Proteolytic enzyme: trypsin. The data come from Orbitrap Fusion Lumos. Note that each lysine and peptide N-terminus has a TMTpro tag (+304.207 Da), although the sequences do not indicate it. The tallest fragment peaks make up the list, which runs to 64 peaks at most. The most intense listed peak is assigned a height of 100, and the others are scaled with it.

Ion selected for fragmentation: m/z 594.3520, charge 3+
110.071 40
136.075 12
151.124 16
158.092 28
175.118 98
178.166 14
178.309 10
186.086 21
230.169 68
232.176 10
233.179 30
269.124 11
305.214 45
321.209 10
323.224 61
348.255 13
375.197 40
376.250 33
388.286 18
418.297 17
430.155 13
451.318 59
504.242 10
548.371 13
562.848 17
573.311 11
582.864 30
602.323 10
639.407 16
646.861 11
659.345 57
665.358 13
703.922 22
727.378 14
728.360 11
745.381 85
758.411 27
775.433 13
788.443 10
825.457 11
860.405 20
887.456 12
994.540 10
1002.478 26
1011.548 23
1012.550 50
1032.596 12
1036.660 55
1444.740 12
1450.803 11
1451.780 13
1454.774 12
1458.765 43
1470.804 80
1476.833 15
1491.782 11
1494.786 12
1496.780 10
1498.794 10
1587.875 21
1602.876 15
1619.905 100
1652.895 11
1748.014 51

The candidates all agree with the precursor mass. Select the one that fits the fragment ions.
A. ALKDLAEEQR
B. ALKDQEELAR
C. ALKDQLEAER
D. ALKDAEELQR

Selected: C, ALKDQLEAER. b and y ions matched in the spectrum: 6 for A, 7 for B, 11 for C and 6 for D.

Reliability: 99%
What each peak is:
158.092,y1-17
175.118,y1
305.214,whole tag
348.255,a1
375.197,y3
376.250,b1
504.242,y4
582.864,b5(2+)
639.407,b6(2+)
646.861,y8(2+)
703.922,b7(2+)
727.378,y6-18
728.360,y6-17
745.381,y6
860.405,y7
1036.660,b4